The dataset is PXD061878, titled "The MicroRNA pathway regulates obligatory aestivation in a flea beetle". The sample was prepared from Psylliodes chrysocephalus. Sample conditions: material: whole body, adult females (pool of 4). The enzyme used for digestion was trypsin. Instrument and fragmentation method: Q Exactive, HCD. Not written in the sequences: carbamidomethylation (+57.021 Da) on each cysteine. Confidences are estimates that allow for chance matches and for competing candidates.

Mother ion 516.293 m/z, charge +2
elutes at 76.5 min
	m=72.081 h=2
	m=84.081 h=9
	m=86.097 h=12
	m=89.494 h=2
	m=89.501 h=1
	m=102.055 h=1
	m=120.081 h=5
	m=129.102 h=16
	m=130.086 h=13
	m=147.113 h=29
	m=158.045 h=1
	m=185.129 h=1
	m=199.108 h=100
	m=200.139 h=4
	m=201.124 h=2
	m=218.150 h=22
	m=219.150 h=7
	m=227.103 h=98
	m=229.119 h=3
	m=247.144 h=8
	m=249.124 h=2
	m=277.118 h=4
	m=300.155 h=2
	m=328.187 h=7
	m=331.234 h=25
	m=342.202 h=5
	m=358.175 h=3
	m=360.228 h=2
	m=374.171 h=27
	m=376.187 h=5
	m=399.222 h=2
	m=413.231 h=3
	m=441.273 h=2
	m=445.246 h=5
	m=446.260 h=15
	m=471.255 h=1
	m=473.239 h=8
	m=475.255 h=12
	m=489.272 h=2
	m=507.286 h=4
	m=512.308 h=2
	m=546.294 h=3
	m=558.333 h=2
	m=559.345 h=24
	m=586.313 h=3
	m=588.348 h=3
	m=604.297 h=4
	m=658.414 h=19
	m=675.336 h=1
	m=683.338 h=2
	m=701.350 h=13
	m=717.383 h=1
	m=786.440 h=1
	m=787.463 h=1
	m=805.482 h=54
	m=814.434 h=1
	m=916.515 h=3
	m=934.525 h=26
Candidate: PEFVLDLAK - firm, 99%
Share of listed intensity explained: 95% | Bonds covered: 8 of 8 | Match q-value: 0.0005 | From protein: Uncharacterized protein (PSYICH_LOCUS6820, A0A9P0GC37) | Organism: Psylliodes chrysocephalus | Precursor neutral mass: 1030.571 Da | Specificity: one end was not made by the enzyme | Residues whose order the peaks leave open: none
Peak annotations: 199.108 a2; 227.103 b2; 805.482 y7; 147.113 y1; 374.171 b3; 934.525 y8; 331.234 y3; 559.345 y5; 218.150 y2; 658.414 y6; 129.102 y1-H2O; 446.260 y4; 130.086 y1-NH3; 701.350 b6; 86.097 immonium L/I; 475.255 int. FVLD; 84.081 immonium K-NH3; 247.144 int. FV; 473.239 b4; 219.150 int. FV-CO; 328.187 int. VLD; 342.202 int. LDL; 445.246 a4; 376.187 int. EFV; 120.081 immonium F; 277.118 int. EF; 200.139 y2-H2O; 507.286 precursor-H2O++; 916.515 y8-H2O; 229.119 int. LD; 358.175 int. EFV-H2O; 360.228 int. FVL; 72.081 immonium V; 300.155 int. DLA; 441.273 int. VLDL; 489.272 int. EFVL; 683.338 b6-H2O; 201.124 y2-NH3; 249.124 int. EF-CO; 102.055 immonium E; 814.434 b7; 786.440 a7; 185.129 int. LA